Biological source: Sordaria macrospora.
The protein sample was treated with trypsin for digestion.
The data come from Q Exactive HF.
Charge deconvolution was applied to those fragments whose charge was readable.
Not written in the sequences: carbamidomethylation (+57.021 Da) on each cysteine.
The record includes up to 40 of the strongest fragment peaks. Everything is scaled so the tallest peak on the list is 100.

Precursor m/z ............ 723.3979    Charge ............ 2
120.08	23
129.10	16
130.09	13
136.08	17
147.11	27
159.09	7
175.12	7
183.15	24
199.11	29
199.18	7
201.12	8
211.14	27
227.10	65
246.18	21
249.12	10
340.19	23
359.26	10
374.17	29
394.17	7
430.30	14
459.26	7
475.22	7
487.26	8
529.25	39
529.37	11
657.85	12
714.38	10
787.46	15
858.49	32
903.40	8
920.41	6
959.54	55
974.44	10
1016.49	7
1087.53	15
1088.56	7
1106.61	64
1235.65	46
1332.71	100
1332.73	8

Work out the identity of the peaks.
y1 +K	147.11
y2 +V	246.18
y3 +L	359.26
y4 +A	430.30
y5 +V	529.37
y7 +EE	787.46
y8 +A	858.49
y9 +T	959.54
y10 +F	1106.61
y11 +E	1235.65
y12 +P	1332.71
b2 +LP	211.14
b3 +E	340.19
b9	1016.49
b10 +A	1087.53
y1-H2O	129.10
y1-NH3	130.09
y12-H2O++	657.85
a2	183.15
PE-CO internal	199.11
PE internal	227.10
FT internal	249.12
PEF internal	374.17
PEFT internal	475.22
immonium F	120.08

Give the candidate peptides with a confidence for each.
LPEFTAEEVALVK (secure, 99%)

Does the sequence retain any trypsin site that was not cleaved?
The peptide contains none.

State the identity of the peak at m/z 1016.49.
m/z 1016.49: b9, the first 9 residues (LPEFTAEEV), charge 1+.